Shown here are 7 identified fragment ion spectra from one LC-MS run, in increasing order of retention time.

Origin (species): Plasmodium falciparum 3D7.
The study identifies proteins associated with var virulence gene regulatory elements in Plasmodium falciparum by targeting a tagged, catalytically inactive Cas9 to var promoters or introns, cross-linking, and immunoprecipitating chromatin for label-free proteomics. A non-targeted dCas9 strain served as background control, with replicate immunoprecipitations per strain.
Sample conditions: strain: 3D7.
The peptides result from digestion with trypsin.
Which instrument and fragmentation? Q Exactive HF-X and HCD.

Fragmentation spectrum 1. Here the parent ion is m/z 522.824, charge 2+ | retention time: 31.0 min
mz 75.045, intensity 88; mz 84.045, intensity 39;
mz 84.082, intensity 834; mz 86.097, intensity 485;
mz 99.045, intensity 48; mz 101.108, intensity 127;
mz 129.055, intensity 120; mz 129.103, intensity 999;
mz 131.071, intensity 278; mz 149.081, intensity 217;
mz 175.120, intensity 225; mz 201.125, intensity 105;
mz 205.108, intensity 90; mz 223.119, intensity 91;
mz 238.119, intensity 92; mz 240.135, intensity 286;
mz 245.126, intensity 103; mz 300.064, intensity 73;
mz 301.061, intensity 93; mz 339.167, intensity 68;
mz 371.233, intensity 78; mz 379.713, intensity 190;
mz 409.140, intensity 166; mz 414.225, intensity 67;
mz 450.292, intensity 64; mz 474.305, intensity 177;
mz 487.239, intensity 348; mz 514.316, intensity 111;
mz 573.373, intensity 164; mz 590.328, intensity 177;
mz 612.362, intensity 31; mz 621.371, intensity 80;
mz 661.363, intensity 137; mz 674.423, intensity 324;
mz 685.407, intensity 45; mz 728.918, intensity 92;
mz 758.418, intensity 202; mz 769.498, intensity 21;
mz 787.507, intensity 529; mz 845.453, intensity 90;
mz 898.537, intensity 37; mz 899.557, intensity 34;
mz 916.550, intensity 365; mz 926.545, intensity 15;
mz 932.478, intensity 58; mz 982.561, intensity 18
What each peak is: 84.045 (imm(E-H2O)), 84.082 (imm(K-NH3)), 86.097 (imm(L/I)), 101.108 (a1), 175.120 (y1), 240.135 (b2-H2O), 245.126 (y2-NH3), 371.233 (b3), 474.305 (y4), 514.316 (parent-NH3++), 573.373 (y5), 674.423 (y6), 769.498 (y7-H2O), 787.507 (y7), 898.537 (y8-H2O), 916.550 (y8)
Best candidate: KELTVIVSR
Reliability: near certain, 99%
Next best: none in contention
Chemical formula: C46H85N13O14 | Source protein: Rhoptry-associated protein 1 (PF3D7_1410400, Q8ILZ1) | Order taken from the database: I6-S8
Apparently also in the isolation window: LSSPATLNSR, charge 2, m/z 523.29; its peaks: 201.125 (b2), 590.328 (y5), 661.363 (y6), 758.418 (y7), 845.453 (y8), 932.478 (y9)

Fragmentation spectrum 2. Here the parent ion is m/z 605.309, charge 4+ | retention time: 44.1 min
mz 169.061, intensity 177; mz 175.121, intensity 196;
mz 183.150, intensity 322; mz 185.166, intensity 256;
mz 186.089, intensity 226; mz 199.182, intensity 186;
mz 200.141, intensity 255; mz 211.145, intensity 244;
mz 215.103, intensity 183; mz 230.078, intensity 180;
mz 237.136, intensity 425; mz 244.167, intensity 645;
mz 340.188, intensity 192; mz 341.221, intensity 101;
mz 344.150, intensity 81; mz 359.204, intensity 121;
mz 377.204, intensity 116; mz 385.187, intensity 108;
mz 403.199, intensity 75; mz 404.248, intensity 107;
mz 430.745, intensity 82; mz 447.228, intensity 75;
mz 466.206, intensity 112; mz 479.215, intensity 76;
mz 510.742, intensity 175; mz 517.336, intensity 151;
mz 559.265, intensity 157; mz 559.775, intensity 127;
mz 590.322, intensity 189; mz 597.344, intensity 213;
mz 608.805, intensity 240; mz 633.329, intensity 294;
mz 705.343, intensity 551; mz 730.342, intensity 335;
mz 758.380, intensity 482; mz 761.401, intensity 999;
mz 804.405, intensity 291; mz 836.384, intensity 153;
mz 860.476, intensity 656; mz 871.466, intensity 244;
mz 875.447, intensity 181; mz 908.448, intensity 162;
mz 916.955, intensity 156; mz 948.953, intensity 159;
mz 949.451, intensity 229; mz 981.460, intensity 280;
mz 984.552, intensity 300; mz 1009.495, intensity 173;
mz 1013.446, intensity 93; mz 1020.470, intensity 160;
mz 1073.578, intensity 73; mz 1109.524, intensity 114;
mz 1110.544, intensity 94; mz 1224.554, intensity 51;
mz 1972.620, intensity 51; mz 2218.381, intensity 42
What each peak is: 237.136 (b2), 404.248 (y3), 430.745 (y7++), 466.206 (b4), 510.742 (b9++), 517.336 (y4), 559.265 (b10++), 608.805 (b11++), 705.343 (b6-H2O), 730.342 (b13++), 761.401 (y6), 860.476 (y7), 949.451 (b8), 1020.470 (b9), 1073.578 (y9)
Best candidate: VHNDEKPEAPVENVVEDLKEK
Reliability: near certain, 99%
Next best: none in contention
Chemical formula: C104H168N28O38 | Source protein: eIF3h C-terminal domain-containing protein (PF3D7_1419700, Q8ILQ3) | Order taken from the database: V1-H2, N3-D4, E5-E8, E16-D17, K19-K21

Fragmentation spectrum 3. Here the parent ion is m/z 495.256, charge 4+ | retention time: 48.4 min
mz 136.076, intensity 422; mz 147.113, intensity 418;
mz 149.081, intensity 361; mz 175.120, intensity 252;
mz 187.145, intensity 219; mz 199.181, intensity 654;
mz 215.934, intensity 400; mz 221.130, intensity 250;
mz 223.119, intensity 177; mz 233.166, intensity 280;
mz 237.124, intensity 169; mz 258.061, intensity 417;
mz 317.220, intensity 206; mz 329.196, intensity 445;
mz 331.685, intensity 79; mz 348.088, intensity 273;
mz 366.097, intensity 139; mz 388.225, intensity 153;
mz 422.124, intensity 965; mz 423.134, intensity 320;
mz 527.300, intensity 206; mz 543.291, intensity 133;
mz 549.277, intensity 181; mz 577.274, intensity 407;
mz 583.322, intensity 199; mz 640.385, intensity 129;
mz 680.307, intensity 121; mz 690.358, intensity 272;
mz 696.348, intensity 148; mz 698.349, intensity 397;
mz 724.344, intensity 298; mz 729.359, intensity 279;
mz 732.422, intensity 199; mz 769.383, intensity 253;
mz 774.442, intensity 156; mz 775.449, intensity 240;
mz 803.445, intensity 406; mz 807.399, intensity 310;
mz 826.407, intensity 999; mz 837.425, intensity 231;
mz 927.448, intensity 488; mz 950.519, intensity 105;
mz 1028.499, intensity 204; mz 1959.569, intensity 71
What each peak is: 147.113 (y1), 199.181 (a2), 317.220 (y3), 583.322 (y5), 698.349 (y6), 769.383 (y7), 775.449 (a7), 803.445 (b7), 826.407 (y8), 927.448 (y9), 950.519 (b8), 1028.499 (y10)
Best candidate: IIGRDTFFTTGADEHGLK
Reliability: near certain, 99%
Next best: none in contention
Chemical formula: C88H136N24O28 | Source protein: methionine--tRNA ligase (PF3D7_1034900, Q8IJ60) | Order taken from the database: I1-F7, E14-H15, G16-L17

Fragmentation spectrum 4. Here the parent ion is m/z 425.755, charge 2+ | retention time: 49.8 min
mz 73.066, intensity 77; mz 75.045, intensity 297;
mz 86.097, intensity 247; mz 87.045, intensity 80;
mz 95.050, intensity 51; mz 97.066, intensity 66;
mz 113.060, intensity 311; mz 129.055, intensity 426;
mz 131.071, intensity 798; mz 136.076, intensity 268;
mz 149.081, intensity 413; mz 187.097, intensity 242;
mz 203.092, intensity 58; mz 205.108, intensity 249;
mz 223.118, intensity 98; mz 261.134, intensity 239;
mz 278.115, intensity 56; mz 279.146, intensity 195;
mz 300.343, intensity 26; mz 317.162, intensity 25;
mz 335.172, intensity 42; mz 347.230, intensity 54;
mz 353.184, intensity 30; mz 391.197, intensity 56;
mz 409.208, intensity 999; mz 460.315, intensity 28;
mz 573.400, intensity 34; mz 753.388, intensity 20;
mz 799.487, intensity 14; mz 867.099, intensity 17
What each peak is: 86.097 (imm(L/I)), 136.076 (imm(Y)), 278.115 (b2), 347.230 (y3), 391.197 (b3), 460.315 (y4), 573.400 (y5)
Best candidate: YNIISLK
Reliability: very likely, 85%
Next best: YNILSIK (long shot, 5%)
Chemical formula: C40H67N9O11 | Order taken from the database: Y1-N2, S5-K7

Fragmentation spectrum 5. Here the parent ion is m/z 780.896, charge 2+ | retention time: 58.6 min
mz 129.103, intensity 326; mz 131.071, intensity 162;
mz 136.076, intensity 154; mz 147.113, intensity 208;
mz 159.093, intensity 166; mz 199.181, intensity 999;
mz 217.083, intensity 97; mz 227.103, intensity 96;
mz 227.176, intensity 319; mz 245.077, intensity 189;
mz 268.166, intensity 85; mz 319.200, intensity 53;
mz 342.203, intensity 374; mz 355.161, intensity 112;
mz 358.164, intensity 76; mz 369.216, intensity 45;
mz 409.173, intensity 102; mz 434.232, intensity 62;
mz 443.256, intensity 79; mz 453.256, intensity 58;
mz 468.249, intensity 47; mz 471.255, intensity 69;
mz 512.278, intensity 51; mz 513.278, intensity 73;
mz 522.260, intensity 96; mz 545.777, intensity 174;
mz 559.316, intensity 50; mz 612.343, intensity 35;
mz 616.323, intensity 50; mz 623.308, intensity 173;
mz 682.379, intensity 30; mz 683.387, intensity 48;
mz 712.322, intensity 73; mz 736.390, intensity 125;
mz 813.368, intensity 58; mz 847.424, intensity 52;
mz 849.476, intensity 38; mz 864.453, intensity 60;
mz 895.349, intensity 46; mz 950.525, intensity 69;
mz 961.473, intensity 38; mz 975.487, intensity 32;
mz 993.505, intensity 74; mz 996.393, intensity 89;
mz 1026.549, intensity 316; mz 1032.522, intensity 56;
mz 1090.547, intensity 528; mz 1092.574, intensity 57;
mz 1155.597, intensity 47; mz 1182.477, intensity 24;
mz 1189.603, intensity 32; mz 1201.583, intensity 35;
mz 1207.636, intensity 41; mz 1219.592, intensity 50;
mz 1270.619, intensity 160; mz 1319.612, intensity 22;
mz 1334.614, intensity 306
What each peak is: 129.103 (y1-H2O), 147.113 (y1), 199.181 (a2), 217.083 (DE-CO internal), 227.103 (EP internal), 227.176 (b2), 245.077 (DE internal), 342.203 (b3), 355.161 (PEQ internal), 358.164 (IDE internal), 409.173 (y3), 468.249 (PEQL internal), 522.260 (y4), 545.777 (y9++), 623.308 (y5), 682.379 (PEQLTL internal), 736.390 (y6), 847.424 (y7-NH3), 864.453 (y7), 975.487 (y8-H2O), 993.505 (y8), 1026.549 (y9-CH4SO), 1090.547 (y9), 1155.597 (y10-CH4SO), 1201.583 (y10-H2O), 1219.592 (y10), 1270.619 (y11-CH4SO), 1334.614 (y11)
Best candidate: LIDEPEQLTLM(ox)DK
Reliability: near certain, 99%
Next best: none in contention
Chemical formula: C67H113N15O25S | Source protein: Glutamic acid-rich protein GARP (PF3D7_0113000, Q9U0N1) | Order taken from the database: M11-D12

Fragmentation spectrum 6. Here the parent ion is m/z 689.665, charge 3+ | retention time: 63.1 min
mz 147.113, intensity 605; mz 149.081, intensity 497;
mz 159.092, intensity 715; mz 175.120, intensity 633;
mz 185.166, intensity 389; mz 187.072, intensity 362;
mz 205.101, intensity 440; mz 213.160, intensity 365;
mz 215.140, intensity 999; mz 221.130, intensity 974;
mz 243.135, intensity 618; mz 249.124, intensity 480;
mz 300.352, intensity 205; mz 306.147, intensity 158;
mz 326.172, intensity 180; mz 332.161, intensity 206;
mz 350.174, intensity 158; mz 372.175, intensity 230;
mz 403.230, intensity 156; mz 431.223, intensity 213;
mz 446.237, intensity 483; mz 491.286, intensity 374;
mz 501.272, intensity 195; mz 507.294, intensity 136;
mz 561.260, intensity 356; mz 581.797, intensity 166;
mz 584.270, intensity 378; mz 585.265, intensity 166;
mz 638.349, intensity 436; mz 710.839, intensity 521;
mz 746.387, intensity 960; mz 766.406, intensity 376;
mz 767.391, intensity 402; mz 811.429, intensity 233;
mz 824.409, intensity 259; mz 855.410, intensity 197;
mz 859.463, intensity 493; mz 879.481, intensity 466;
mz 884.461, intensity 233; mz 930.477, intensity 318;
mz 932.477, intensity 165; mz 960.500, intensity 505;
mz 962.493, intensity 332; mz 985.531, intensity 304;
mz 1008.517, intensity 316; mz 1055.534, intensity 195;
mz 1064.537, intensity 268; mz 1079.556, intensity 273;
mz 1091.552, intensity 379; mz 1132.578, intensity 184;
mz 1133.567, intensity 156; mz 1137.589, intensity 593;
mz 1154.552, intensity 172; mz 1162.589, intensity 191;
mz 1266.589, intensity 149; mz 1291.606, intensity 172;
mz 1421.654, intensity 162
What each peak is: 175.120 (y1), 205.101 (b2), 306.147 (b3), 372.175 (IEE internal), 446.237 (y4), 561.260 (y5), 581.797 (y11++), 710.839 (y13++), 746.387 (y7), 767.391 (y14++), 824.409 (y15++), 859.463 (y8), 960.500 (y9), 1091.552 (y10), 1162.589 (y11), 1291.606 (y12)
Best candidate: FGTNNIEEAMTLGKDAAER
Reliability: near certain, 99%
Next best: none in contention
Chemical formula: C86H139N25O32S | Source protein: DNA polymerase (PF3D7_1017000, Q7KQL4) | Order taken from the database: F1-G2, G13-K14, A16-E18

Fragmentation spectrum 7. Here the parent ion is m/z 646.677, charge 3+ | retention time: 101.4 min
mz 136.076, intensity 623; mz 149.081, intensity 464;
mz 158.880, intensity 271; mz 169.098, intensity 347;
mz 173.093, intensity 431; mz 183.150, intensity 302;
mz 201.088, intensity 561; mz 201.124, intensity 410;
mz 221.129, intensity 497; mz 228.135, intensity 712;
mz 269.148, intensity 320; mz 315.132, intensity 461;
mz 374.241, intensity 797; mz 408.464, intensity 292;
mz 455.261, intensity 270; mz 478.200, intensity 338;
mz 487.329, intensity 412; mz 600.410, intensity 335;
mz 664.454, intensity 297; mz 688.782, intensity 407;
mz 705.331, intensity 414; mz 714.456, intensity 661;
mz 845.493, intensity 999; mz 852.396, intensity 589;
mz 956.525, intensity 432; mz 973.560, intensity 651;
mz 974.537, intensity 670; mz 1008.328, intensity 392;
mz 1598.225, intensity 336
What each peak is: 136.076 (imm(Y)), 173.093 (a2), 201.088 (b2), 228.135 (LN internal), 315.132 (b3), 374.241 (y3), 478.200 (b4), 487.329 (y4), 600.410 (y5), 705.331 (b6), 714.456 (y6), 845.493 (y7), 852.396 (b7), 956.525 (y8-NH3), 973.560 (y8)
Best candidate: AENYLNFLQMNLLNLK
Reliability: near certain, 99%
Next best: none in contention
Chemical formula: C88H140N22O25S | Source protein: Plasmodium RESA N-terminal domain-containing protein (PF3D7_0402100, Q8I205) | Order taken from the database: A1-E2, L5-N6, N14-K16